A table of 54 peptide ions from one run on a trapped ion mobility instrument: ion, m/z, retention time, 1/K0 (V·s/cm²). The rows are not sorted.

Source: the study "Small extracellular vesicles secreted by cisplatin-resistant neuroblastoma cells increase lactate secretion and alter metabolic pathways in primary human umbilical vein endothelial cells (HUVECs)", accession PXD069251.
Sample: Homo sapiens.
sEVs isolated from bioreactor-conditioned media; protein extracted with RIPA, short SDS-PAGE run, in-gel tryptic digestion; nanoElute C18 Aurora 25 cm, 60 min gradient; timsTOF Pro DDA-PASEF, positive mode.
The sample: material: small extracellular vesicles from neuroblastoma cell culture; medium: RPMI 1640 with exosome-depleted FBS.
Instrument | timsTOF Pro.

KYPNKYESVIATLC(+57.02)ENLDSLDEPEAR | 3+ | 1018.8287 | 46.4 min | 1.012
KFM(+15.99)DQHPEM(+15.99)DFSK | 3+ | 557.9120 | 11.9 min | 0.860
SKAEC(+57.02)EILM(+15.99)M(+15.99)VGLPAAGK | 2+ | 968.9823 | 33.5 min | 1.137
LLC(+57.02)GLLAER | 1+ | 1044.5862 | 33.9 min | 1.238
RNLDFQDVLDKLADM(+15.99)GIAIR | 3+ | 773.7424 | 51.5 min | 1.005
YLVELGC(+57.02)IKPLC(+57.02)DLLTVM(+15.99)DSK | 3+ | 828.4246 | 52.7 min | 0.964
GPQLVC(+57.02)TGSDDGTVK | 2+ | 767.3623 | 19.2 min | 0.995
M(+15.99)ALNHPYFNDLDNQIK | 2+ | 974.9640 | 29.6 min | 1.147
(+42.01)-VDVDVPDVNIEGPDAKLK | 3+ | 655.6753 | 32.5 min | 0.887
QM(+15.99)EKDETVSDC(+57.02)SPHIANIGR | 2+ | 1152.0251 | 18.2 min | 1.181
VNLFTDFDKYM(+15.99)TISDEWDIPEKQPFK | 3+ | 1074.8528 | 49.1 min | 1.078
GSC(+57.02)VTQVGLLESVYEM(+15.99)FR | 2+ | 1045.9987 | 53.5 min | 1.209
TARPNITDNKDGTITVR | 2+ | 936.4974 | 15.8 min | 1.072
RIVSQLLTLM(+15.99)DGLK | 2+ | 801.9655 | 36.1 min | 1.083
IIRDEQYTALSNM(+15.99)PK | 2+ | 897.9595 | 19.0 min | 1.149
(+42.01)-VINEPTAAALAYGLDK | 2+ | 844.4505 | 52.5 min | 1.181
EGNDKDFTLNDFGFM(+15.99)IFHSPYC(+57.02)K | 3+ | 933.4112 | 46.8 min | 1.005
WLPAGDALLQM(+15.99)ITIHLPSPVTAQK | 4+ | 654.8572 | 56.4 min | 0.896
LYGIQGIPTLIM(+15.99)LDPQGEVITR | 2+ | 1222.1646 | 55.6 min | 1.320
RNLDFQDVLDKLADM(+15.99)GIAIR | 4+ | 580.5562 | 51.6 min | 0.837
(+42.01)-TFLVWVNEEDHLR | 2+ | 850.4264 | 49.1 min | 1.101
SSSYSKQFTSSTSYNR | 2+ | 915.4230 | 25.3 min | 1.092
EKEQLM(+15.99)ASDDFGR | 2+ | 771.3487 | 16.0 min | 0.994
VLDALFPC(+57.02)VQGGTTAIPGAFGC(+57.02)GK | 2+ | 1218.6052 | 50.2 min | 1.317
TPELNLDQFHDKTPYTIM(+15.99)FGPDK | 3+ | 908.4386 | 39.3 min | 1.032
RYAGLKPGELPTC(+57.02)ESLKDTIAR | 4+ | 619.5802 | 28.3 min | 0.921
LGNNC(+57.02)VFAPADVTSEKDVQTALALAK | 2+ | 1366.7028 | 43.8 min | 1.354
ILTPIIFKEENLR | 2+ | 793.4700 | 37.6 min | 1.101
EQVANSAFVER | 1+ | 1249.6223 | 18.6 min | 1.179
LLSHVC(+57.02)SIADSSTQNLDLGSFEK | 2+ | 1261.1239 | 37.5 min | 1.298
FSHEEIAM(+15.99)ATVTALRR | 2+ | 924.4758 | 25.3 min | 1.221
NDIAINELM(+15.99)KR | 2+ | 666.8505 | 20.2 min | 0.967
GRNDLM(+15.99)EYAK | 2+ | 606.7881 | 11.7 min | 0.921
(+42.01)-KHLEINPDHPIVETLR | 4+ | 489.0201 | 27.7 min | 0.849
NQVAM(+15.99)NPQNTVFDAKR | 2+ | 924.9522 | 20.5 min | 1.103
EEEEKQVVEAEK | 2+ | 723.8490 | 10.7 min | 0.972
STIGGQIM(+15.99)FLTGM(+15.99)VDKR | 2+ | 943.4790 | 38.0 min | 1.225
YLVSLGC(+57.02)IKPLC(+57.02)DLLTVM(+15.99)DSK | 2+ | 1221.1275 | 52.4 min | 1.300
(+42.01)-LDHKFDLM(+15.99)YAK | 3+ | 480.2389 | 25.7 min | 0.781
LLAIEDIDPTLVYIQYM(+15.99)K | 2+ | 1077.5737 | 54.8 min | 1.215
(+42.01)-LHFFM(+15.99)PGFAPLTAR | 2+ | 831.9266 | 49.8 min | 1.083
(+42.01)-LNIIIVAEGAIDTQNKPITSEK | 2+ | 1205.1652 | 52.8 min | 1.409
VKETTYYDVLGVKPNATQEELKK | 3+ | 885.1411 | 26.3 min | 1.017
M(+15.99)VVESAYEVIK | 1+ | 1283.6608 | 27.5 min | 1.251
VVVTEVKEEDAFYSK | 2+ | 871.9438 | 25.3 min | 1.116
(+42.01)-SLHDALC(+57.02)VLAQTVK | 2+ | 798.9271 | 45.0 min | 1.092
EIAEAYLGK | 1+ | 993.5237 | 22.6 min | 1.118
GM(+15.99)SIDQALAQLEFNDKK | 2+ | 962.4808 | 37.4 min | 1.229
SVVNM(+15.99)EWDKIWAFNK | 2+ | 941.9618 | 42.7 min | 1.111
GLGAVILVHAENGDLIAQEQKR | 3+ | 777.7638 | 34.9 min | 1.039
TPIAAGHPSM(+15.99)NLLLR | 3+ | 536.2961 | 25.1 min | 0.866
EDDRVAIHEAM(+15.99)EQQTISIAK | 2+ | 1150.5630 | 23.1 min | 1.202
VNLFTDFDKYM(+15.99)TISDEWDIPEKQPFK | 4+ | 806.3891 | 49.1 min | 0.951
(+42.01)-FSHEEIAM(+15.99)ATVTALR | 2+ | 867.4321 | 36.2 min | 1.105